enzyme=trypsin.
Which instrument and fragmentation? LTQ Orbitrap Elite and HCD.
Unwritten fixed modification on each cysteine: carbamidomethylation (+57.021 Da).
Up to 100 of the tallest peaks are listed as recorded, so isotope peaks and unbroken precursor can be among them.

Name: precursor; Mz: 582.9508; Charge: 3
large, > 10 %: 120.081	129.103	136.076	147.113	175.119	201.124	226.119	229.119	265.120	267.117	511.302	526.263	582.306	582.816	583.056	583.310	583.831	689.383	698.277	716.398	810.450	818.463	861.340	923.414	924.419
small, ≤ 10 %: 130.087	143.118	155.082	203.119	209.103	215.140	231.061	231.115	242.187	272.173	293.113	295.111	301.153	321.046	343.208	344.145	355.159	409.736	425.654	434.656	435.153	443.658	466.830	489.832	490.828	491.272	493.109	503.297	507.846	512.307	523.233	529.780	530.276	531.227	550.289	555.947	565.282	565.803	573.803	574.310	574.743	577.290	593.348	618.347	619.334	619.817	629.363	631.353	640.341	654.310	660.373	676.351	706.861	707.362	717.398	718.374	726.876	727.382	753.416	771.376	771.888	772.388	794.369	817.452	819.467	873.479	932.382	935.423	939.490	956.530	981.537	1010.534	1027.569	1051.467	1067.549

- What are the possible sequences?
  M[Oxidation]FTNGAQYPQHLAPR (99%)

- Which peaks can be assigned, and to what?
  136.076 (imm. Y); 818.463 (y7); 175.119 (y1); 267.117 (a2); 120.081 (imm. F); 295.111 (b2); 819.467 (y7 13C); 409.736 (y7++); 593.348 (y5); 726.876 (y13++); 619.334 (y11++); 491.272 (y8++); 343.208 (y3); 727.382 (y13++ 13C); 676.351 (y12++); 981.537 (y8); 272.173 (y2); 231.115 (b2-CH4SO); 718.374 (y13-NH3++)

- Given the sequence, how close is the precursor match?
  Calculated m/z 582.9509 implies an error of -0.1 ppm.

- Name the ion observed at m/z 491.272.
  The ion y8++ accounts for m/z 491.272: the last 8 residues (YPQHLAPR), charge 2+.

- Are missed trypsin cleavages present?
  The peptide contains none.